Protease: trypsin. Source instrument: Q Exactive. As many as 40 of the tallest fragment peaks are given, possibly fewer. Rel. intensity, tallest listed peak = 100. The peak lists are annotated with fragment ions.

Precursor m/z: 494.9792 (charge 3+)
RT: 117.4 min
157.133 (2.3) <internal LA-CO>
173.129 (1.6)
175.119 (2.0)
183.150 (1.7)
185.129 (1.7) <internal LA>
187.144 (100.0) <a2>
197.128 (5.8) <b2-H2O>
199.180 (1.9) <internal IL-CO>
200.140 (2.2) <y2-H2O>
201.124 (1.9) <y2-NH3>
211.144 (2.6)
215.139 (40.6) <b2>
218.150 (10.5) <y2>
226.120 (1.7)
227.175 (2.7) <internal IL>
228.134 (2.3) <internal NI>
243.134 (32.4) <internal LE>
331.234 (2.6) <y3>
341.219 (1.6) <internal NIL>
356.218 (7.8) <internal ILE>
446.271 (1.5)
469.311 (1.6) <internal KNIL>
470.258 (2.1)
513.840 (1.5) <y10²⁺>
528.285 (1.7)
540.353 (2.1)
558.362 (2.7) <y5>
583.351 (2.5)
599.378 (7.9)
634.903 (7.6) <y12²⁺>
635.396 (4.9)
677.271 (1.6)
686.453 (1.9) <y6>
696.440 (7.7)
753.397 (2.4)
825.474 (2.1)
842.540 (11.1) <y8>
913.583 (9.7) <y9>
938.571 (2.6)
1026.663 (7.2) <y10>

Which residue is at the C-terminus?
Lysine, written K.

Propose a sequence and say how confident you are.
TILELAGVKNILAK
Confidence: 0.99

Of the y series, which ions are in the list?
y2, y3, y5, y6, y8, y9, y10 and y12.

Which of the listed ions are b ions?
b2.

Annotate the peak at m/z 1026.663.
Peak at m/z 1026.663, assigned y10: the last 10 residues (LAGVKNILAK), charge 1+.

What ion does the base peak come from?
The annotation at m/z 187.144 is a2, which stands for the first 2 residues (TI), charge 1+, minus CO.